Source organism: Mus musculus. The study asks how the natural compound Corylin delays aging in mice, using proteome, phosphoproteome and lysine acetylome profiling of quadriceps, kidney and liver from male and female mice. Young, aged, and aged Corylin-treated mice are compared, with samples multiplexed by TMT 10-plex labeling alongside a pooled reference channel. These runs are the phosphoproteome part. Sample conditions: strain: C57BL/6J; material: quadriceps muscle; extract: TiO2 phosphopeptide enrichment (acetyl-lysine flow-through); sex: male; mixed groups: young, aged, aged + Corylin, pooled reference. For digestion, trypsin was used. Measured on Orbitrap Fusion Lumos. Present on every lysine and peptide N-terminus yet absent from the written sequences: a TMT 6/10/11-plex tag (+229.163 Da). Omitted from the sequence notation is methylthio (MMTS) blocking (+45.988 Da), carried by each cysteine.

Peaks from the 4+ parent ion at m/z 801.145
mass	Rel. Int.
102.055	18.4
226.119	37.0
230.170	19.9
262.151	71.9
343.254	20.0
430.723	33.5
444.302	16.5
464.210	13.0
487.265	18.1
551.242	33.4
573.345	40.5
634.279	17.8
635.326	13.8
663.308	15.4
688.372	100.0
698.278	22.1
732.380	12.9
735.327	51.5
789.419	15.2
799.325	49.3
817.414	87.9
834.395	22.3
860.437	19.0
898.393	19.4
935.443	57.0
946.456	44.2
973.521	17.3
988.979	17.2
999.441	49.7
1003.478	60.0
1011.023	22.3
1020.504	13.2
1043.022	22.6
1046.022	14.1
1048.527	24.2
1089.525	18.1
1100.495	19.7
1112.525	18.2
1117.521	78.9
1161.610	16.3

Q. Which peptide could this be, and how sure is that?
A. LTEDEEGNPQLQQHQLITVTM(+15.99)SSDSR, 99%

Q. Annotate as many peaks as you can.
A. 102.055 is immonium E, 226.119 is internal PQ, 230.170 is intact tag, 262.151 is y2, 343.254 is b1, 444.302 is b2, 464.210 is y4, 551.242 is y5, 573.345 is b3, 634.279 is y6-CH4SO, 688.372 is b4, 698.278 is y6, 732.380 is internal PQLQQH, 735.327 is y7-CH4SO, 789.419 is a5, 799.325 is y7, 817.414 is b5, 834.395 is y8-CH4SO, 898.393 is y8, 935.443 is y9-CH4SO, 946.456 is b6, 988.979 is b15++, 999.441 is y9, 1003.478 is b7, 1011.023 is y18-CH4SO++, 1043.022 is y18++, 1048.527 is y10-CH4SO, 1089.525 is a8, 1100.495 is b8-NH3, 1112.525 is y10, 1117.521 is b8, 1161.610 is y11-CH4SO

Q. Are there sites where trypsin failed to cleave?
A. No, none.

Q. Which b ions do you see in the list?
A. b1, b2, b3, b4, b5, b6, b7, b8 and b15.

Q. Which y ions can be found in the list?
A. y2, y4, y5, y6, y7, y8, y9, y10 and y18.

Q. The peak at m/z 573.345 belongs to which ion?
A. The signal at m/z 573.345 is annotated b3: the first 3 residues (LTE), charge 1+.